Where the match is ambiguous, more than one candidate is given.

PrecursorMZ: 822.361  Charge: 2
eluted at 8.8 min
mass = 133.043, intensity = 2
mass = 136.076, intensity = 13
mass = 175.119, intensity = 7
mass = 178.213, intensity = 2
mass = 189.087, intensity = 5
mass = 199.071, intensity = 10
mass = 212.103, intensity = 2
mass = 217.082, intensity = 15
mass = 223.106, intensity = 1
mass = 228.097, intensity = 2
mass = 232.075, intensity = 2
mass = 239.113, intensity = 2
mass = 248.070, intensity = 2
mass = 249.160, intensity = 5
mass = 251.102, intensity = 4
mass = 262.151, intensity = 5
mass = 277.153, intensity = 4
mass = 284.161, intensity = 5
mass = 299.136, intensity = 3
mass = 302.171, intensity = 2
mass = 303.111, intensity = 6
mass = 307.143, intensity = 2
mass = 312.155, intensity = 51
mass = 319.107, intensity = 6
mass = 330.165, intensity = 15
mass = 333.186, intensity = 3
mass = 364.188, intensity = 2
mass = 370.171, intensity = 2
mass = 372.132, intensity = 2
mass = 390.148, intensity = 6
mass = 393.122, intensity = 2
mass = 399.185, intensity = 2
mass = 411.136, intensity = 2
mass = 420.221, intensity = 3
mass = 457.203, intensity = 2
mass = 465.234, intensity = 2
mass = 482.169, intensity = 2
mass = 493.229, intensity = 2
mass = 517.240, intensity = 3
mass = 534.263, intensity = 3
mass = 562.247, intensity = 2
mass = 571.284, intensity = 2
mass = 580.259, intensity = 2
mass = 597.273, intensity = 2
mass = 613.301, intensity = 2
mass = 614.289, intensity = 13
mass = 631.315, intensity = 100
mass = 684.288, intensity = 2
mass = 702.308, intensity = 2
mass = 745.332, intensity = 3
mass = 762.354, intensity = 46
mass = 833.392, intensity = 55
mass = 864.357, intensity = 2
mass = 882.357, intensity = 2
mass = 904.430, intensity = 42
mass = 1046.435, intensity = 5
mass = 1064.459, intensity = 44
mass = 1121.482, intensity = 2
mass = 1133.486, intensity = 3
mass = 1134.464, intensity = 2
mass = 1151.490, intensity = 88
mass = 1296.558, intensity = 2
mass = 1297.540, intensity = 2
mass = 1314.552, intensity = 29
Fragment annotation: 175.12 -> y1, 262.15 -> y2, 333.19 -> y3, 420.22 -> y4, 534.26 -> y5, 631.32 -> y6, 762.35 -> y7, 833.39 -> y8, 904.43 -> y9, 1064.46 -> y10, 1151.49 -> y11, 1314.55 -> y12, 217.08 -> b2, 330.17 -> b3, 493.23 -> b4, 580.26 -> b5, 882.36 -> b8, 517.24 -> y5-NH3, 613.30 -> y6-H2O, 614.29 -> y6-NH3, 745.33 -> y7-NH3, 1133.49 -> y11-H2O, 1134.46 -> y11-NH3, 199.07 -> b2-H2O, 312.16 -> b3-H2O, 562.25 -> b5-H2O, 864.36 -> b8-H2O, 189.09 -> a2, 302.17 -> a3, 465.23 -> a4, 212.10 -> internal PN, 223.11 -> internal YS-CO, 232.08 -> internal C[Carbamidomethyl]A, 248.07 -> internal SC[Carbamidomethyl], 249.16 -> internal LY-CO, 251.10 -> internal YS, 277.15 -> internal LY, 299.14 -> internal PNS, 303.11 -> internal C[Carbamidomethyl]AA, 319.11 -> internal SC[Carbamidomethyl]A, 364.19 -> internal LYS, 370.17 -> internal PNSA, 457.20 -> internal PNSAS, 482.17 -> internal YSC[Carbamidomethyl]A, 133.04 -> imm C(cam), 136.08 -> imm Y
Peptide: DTLYSC[Carbamidomethyl]AAMPNSASR, 99%
PTMs: carbamidomethylation on C6
Matched intensity: 94%
Backbone bonds with an ion: 13 of 14

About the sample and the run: Digested with trypsin. Measurements were performed with Orbitrap Fusion Lumos as the instrument.